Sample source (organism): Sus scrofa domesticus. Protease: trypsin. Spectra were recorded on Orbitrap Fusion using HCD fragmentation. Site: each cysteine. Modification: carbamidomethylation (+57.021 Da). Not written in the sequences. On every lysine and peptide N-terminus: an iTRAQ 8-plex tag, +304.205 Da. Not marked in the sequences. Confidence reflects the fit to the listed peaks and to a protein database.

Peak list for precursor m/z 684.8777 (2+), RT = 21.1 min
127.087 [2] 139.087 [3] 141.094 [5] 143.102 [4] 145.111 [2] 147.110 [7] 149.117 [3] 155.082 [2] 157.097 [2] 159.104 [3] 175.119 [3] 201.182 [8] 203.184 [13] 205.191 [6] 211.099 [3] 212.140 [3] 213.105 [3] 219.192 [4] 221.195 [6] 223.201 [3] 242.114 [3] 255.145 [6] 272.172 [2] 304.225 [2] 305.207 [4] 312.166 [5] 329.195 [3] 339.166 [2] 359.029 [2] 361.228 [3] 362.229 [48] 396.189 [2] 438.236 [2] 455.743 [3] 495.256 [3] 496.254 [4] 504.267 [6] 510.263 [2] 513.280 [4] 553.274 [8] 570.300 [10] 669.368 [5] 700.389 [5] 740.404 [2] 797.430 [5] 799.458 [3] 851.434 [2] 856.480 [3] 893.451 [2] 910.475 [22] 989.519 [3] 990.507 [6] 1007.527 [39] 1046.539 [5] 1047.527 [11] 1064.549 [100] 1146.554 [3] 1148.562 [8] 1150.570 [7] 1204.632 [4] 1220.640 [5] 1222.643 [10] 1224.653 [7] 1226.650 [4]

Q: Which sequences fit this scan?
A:
* GPP[Oxidation]GAVGPSGPR (0.90)

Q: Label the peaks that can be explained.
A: 127.087 internal-GP-CO, 155.082 internal-GP, 157.097 internal-VG, 175.119 y1, 242.114 internal-P[Oxidation]GA, 255.145 y2-NH3, 272.172 y2, 312.166 y3-NH3, 329.195 y3, 339.166 internal-PP[Oxidation]GA, 362.229 b1, 438.236 internal-PP[Oxidation]GAV, 455.743 y10++, 495.256 y11-H2O++, 496.254 y5-NH3, 504.267 y11++, 513.280 y5, 553.274 y6-NH3, 570.300 y6, 669.368 y7, 700.389 b5, 740.404 y8, 797.430 y9, 799.458 b6, 856.480 b7, 893.451 y10-NH3, 910.475 y10, 989.519 y11-H2O, 990.507 y11-NH3, 1007.527 y11